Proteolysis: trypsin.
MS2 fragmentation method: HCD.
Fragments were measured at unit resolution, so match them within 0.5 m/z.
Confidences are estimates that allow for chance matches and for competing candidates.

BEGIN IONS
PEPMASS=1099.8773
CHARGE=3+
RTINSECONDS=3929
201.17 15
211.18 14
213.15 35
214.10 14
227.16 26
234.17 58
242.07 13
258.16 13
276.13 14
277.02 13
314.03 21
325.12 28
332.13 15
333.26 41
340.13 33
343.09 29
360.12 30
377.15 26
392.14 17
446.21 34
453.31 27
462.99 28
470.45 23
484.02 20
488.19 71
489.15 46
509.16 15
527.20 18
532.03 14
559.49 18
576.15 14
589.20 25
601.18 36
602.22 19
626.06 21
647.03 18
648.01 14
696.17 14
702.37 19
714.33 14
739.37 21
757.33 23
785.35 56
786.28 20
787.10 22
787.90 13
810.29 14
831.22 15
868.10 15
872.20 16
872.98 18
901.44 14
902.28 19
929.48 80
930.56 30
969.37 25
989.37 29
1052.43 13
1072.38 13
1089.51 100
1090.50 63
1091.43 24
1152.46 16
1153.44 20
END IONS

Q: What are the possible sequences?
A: EVNPSPYMAYLETPDFQIIC(+57.02)GSPELLVSK 99%

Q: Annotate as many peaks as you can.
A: a2 201.17, y2 234.17, b3-H2O 325.12, y3 333.26, b3 343.09, y4 446.21, b5-H2O 509.16, b5 527.20, y7 785.35, y7 isotope 786.28, y9 929.48, y9 isotope 930.56, b9 989.37, y10 1089.51, y10 isotope 1090.50, b10 1152.46